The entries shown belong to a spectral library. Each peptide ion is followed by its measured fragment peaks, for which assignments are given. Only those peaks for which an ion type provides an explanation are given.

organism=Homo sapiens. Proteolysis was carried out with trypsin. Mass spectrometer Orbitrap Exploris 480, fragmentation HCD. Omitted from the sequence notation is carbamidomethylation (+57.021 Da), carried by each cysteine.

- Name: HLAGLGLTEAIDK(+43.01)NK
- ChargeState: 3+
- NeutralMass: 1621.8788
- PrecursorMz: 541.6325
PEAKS
110.071: I = 52 "imm(H)";
129.102: I = 23 "y1-H2O";
223.155: I = 15 "a2";
251.150: I = 19 "b2";
261.155: I = 12 "y2";
373.221: I = 37 "b8-H2O++";
382.224: I = 22 "b8++";
432.255: I = 12 "y3";
437.741: I = 31 "b9-H2O++";
492.295: I = 19 "b5";
530.257: I = 16 "y4-NH3";
547.281: I = 42 "y4";
549.313: I = 100 "b6";
643.339: I = 16 "y5-NH3";
660.366: I = 38 "y5";
662.395: I = 67 "b7";
714.381: I = 22 "y6-NH3";
731.402: I = 40 "y6";
745.435: I = 30 "b8-H2O";
763.435: I = 16 "b8";
860.442: I = 18 "y7";
892.486: I = 17 "b9";
963.516: I = 19 "b10"
END
P(correct): 85%